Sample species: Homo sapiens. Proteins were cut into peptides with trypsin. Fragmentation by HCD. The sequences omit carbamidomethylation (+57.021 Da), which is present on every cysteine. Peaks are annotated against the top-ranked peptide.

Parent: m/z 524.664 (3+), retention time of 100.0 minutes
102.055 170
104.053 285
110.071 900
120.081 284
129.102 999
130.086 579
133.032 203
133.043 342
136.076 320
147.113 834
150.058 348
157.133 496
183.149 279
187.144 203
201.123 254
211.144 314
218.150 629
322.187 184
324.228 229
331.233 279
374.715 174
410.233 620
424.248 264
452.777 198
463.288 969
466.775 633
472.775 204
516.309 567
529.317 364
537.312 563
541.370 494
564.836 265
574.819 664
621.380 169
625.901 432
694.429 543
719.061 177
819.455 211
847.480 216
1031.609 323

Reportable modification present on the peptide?
No, nothing to report.

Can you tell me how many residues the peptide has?
14 residues.

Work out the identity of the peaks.
mz,ion
147.11,y1
218.15,y2
331.23,y3
541.37,y5
625.90,y11^2+
694.43,y12^2+
463.29,y12^3+
322.19,b3
819.46,b7
410.23,b7^2+
466.78,b8^2+
1031.61,b9
516.31,b9^2+
564.84,b10^2+
621.38,b11^2+
129.10,y1-18
130.09,y1-17
201.12,y2-17
157.13,a2
183.15,int PI-28
211.14,int PI
324.23,int PIL
110.07,H immonium

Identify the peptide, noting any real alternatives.
ALHQRVNIVPILAK [secure]